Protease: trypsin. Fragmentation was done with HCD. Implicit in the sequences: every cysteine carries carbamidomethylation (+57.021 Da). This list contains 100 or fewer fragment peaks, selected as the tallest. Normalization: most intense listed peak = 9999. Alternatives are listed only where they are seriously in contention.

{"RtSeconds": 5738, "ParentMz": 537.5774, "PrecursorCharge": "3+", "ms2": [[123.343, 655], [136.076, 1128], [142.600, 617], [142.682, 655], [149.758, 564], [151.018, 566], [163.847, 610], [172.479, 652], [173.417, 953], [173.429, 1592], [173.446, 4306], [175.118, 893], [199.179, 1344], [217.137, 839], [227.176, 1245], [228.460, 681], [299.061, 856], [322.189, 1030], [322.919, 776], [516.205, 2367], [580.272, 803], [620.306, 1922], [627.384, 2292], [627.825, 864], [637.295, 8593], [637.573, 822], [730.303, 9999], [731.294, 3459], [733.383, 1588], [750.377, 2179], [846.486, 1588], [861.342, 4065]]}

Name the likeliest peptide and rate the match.
REDDVDMLGEEFR
ID confidence: confident
Close rivals: nothing close

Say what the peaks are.
y1 +R = 175.118, y2 +F = 322.189, y4 +EE = 580.272, y5 +G = 637.295, y6 +L = 750.377, b4 = 516.205, b6 +VD = 730.303, b7 +M = 861.342

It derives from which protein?
Meiosis-specific nuclear structural protein 1 (Mns1, Q61884), residues 470 to 482.

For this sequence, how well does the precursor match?
The calculated m/z is 537.5754, so the error is +3.8 ppm.

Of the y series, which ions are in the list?
y1, y2, y4, y5 and y6.

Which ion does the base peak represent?
m/z 730.303 represents b6, namely the first 6 residues (REDDVD), charge 1+.